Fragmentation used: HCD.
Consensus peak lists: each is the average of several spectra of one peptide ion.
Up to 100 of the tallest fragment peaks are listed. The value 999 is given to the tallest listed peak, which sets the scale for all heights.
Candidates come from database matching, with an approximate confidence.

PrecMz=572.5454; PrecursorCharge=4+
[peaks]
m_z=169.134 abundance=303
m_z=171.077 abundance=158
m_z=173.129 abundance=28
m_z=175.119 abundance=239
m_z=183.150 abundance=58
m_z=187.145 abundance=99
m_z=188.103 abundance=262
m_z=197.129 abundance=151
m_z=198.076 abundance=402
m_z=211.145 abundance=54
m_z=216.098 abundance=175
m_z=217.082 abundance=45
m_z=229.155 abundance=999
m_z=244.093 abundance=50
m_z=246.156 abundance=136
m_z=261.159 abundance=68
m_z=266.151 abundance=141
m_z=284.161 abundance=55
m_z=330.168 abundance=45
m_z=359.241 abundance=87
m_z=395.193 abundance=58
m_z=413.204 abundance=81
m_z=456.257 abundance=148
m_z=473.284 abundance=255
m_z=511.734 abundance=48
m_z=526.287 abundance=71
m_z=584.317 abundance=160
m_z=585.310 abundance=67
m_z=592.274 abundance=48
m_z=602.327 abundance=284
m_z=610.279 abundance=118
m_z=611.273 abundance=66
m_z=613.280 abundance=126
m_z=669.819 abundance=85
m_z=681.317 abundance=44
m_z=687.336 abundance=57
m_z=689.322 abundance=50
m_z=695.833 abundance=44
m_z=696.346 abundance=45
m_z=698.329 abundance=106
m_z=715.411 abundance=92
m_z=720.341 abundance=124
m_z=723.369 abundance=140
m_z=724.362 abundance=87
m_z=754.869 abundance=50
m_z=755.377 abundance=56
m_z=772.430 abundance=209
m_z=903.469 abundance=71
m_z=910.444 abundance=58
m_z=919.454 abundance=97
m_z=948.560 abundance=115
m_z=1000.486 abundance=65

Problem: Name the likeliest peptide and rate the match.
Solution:
* NTPVSELITLGENM[Oxidation]GLENLAR | 99%

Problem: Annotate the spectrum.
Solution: internal PV-CO (169.134), y1 (175.119), a2 (188.103), internal PV (197.129), b2 (216.098), internal SE (217.082), internal EN (244.093), y2 (246.156), internal PVS-H2O (266.151), internal PVS (284.161), internal SEL (330.168), y3 (359.241), b4-NH3 (395.193), internal PVSE (413.204), y4-NH3 (456.257), y4 (473.284), internal PVSEL (526.287), y5-H2O (584.317), y5-H2O iso1 (585.310), y5 (602.327), b6-NH3 (611.273), y6 (715.411), b7-H2O (723.369), b7-H2O iso1 (724.362), y7 (772.430)

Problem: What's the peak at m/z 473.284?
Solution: Peak at m/z 473.284, assigned y4: the last 4 residues (NLAR), charge 1+.

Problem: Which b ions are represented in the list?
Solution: b2.